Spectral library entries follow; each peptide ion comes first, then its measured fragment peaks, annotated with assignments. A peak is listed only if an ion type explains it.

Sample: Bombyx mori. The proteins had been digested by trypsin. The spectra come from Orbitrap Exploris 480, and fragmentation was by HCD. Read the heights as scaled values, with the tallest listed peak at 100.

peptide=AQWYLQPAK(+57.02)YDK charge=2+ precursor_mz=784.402
159.0927 51 imm W
169.0983 7 int(PA)
172.1096 4 a2
183.0777 28 b2-NH3
200.1043 80 b2
242.1519 6 int(LQ)
262.1418 4 y2
322.1567 25 int(WY-CO)
350.1523 21 int(WY)
354.2169 18 int(PAK(+57.02))
369.1593 5 b3-NH3
386.1849 35 b3
425.2044 8 y3
517.2825 6 int(PAK(+57.02)Y)
521.2529 6 a4
549.2496 10 b4
610.3286 12 y4
632.3083 13 int(PAK(+57.02)YD)
662.3357 5 b5
681.3603 5 y5
760.3986 7 y6-H2O
778.4147 100 y6
888.4704 10 y7-H2O
889.4487 37 y7-NH3
906.4736 12 y7
1019.5571 32 y8
1182.6239 27 y9
1368.7047 18 y10
P(correct): 90%